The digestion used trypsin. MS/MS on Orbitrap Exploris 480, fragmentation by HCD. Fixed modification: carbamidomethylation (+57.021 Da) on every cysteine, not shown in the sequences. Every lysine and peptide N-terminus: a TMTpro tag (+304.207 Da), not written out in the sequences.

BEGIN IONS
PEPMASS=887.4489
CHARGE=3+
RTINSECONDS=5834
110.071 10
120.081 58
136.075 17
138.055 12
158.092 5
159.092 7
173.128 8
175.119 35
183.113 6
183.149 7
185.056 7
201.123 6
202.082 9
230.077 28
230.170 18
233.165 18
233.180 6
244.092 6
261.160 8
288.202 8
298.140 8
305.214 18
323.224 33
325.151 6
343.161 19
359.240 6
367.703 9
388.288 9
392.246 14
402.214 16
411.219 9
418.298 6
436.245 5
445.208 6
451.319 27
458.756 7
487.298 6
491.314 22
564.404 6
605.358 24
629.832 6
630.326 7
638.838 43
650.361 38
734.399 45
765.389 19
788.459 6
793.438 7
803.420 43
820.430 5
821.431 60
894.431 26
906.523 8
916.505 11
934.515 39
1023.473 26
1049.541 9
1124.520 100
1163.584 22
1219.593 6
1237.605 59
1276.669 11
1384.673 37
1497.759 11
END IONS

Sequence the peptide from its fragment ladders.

Neutral precursor mass: 2659.325 Da, from m/z 887.4489 at charge 3+.

y ladder as read from the C-terminus, with water plus a proton (19.018) as the base:
y1 175.119: +156.101 = R
y2 288.202: +113.083 = L/I
y3 359.240: +71.038 = A
y4 487.298: +128.058 = Q
y5 650.361: +163.063 = Y
y6 765.389: +115.028 = D
y7 894.431: +129.042 = E
y8 1023.473: +129.042 = E
y9 1124.520: +101.047 = T
y10 1237.605: +113.085 = L/I
y11 1384.673: +147.068 = F
y12 1497.759: +113.086 = L/I
Subtracting the last y ion from MH+: 1162.57 = a gap of unknown composition

The b ladder begins at 1.007 (a proton) and is read from the N-terminus:
b1 392.246: +391.239 = S with the terminal +304.21
b2 491.314: +99.068 = V
b3 605.358: +114.044 = N
b4 734.399: +129.041 = E
b5 821.431: +87.032 = S
b6 934.515: +113.084 = L/I
b7 1049.541: +115.026 = possibly D
b8 1163.584: +114.043 = N
b9 1276.669: +113.085 = L/I

Sequence with mass gaps: SVNESL<115.026>NLFLTEEDYQALR. L = Leu or Ile.

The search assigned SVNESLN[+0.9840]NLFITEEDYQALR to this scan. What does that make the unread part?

Gap 115.026 -> N[+0.9840] (115.027)
Its calculated mass is 2659.330 Da, and the precursor gives 2659.325.

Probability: 95%
Alternative assignments: SVNESLNN[+0.9840]LFITEEDYQALR, probability 5%
Identified fragments, assuming the first: 120.08 -> imm F, 136.08 -> imm Y, 158.09 -> y1-NH3, 173.13 -> internal SL-CO, 175.12 -> y1, 183.11 -> internal SL-H2O, 201.12 -> internal SL, 202.08 -> internal N[+0.9840]N-CO, 230.08 -> internal N[+0.9840]N, 233.17 -> internal LF-CO, 244.09 -> internal NE, 261.16 -> internal LF, 288.20 -> y2, 305.21 -> intact tag, 325.15 -> internal VNE-H2O, 343.16 -> internal VNE, 359.24 -> y3, 392.25 -> b1, 487.30 -> y4, 491.31 -> b2, 605.36 -> b3, 650.36 -> y5, 734.40 -> b4, 765.39 -> y6, 793.44 -> a5, 803.42 -> b5-H2O, 821.43 -> b5, 894.43 -> y7, 906.52 -> a6, 916.51 -> b6-H2O, 934.52 -> b6, 1023.47 -> y8, 1049.54 -> b7, 1124.52 -> y9, 1163.58 -> b8, 1219.59 -> y10-H2O, 1237.61 -> y10, 1276.67 -> b9, 1384.67 -> y11, 1497.76 -> y12